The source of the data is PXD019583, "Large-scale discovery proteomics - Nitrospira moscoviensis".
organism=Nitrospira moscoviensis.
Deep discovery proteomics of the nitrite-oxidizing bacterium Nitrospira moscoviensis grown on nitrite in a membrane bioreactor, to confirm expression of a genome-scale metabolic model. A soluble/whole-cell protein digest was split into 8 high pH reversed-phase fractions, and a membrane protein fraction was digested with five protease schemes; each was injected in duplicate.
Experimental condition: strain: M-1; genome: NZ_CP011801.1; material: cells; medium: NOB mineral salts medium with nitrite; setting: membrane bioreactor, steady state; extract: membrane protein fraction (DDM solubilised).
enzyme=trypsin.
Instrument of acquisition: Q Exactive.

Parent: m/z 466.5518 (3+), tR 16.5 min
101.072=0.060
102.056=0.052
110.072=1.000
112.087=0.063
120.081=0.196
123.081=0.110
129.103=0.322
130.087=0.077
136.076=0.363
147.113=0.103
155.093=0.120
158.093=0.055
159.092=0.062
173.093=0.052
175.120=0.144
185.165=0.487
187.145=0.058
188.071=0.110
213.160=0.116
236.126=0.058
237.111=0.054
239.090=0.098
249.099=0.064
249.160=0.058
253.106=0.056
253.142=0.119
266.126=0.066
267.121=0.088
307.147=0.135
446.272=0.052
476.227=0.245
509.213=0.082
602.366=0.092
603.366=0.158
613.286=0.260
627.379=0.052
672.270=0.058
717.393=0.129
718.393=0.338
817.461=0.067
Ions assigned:
m/z 101.072: immonium Q
m/z 110.072: immonium H
m/z 112.087: immonium R-NH3
m/z 120.081: immonium F
m/z 136.076: immonium Y
m/z 158.093: y1-NH3
m/z 175.120: y1
m/z 249.099: b2-NH3
m/z 266.126: b2
m/z 307.147: y5 2+
m/z 476.227: y4
m/z 509.213: b5
m/z 613.286: y5
m/z 672.270: b6
Candidate sequences:
1. HQAGDYIHFN[Ammonia-loss]GR (moderate)
Neutral mass: 1396.634 Da